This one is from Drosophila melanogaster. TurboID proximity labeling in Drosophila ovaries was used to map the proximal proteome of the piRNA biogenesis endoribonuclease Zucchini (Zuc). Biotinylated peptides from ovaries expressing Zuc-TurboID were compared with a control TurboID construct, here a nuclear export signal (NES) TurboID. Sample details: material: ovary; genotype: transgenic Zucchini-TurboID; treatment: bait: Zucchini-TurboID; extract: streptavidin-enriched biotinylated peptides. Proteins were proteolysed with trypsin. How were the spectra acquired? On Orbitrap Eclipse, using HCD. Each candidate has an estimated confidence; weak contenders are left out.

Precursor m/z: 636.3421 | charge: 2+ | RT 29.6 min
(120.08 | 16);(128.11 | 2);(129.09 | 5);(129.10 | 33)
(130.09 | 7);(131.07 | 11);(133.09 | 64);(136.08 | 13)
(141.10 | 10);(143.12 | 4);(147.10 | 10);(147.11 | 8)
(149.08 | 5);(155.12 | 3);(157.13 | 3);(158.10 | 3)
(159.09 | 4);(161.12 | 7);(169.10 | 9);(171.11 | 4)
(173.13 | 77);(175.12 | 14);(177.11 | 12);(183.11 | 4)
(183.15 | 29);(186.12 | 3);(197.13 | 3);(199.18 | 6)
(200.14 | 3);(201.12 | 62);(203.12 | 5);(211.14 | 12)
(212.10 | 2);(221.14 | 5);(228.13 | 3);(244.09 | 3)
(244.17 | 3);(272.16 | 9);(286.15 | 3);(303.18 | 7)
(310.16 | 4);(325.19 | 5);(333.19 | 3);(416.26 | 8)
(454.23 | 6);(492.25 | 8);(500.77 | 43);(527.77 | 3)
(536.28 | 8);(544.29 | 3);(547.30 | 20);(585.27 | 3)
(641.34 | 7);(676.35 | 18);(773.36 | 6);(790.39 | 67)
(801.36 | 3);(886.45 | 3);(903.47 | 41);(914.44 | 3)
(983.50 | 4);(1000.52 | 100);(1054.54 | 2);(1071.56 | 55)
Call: TVAPLNEMIQR
Chance of being right: 0.99
Elemental formula: C54H94N16O17S
Calculated mass: 1270.6704 Da
Precursor mass error: -0.6 ppm
Matched intensity: 72%
Measured neutral mass: 1270.670 Da
Residues the ladder does not order: T1-V2
What each peak is: 141.10 -> int(AP-CO), 143.12 -> int(VA-CO), 169.10 -> int(AP), 171.11 -> int(VA), 173.13 -> a2+, 175.12 -> y1+, 183.11 -> b2-H2O+, 183.15 -> int(PL-CO), 200.14 -> int(LN-CO), 201.12 -> b2+, 211.14 -> int(PL), 228.13 -> int(LN), 244.09 -> int(NE), 244.17 -> a3+, 272.16 -> b3+, 286.15 -> y2-NH3+, 303.18 -> y2+, 325.19 -> int(PLN), 416.26 -> y3+, 454.23 -> int(PLNE), 492.25 -> y8-NH3++, 500.77 -> y8++, 527.77 -> y9-NH3++, 536.28 -> y9++, 547.30 -> y4+, 585.27 -> int(PLNEM), 676.35 -> y5+, 773.36 -> y6-NH3+, 790.39 -> y6+, 886.45 -> y7-NH3+, 903.47 -> y7+, 983.50 -> y8-NH3+, 1000.52 -> y8+, 1054.54 -> y9-NH3+, 1071.56 -> y9+